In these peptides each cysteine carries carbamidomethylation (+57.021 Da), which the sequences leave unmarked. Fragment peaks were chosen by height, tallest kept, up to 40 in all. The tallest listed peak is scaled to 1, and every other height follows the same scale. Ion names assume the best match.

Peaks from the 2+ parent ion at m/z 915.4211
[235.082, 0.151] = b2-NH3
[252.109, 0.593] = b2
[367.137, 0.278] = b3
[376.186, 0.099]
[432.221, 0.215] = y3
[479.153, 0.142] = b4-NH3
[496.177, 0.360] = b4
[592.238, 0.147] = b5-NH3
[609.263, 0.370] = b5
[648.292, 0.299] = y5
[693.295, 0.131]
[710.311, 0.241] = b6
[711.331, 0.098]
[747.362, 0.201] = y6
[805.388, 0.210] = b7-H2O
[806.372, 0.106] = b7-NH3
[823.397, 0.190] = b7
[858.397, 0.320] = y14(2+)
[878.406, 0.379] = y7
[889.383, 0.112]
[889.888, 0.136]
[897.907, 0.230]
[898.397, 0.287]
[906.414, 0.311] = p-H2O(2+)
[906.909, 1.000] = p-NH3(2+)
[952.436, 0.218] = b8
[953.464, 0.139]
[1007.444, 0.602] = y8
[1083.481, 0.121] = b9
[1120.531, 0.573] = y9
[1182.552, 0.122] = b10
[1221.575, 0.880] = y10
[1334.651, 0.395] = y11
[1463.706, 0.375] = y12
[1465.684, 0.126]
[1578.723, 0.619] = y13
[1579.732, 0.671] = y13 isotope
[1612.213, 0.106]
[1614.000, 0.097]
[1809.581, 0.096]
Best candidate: NHDELTLEMVTDQER (confidence 0.99)
Mods: none
Bond coverage: 11 of 14
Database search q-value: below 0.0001
Neutral mass: 1828.828 Da

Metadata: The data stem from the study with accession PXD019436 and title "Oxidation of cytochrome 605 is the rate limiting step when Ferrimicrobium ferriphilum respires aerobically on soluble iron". This one is from Ferrimicrobium acidiphilum DSM 19497. Sample conditions: strain: DSM 19497; material: cells. Enzyme used for proteolysis: trypsin. Spectra from Orbitrap Fusion, fragmentation method HCD.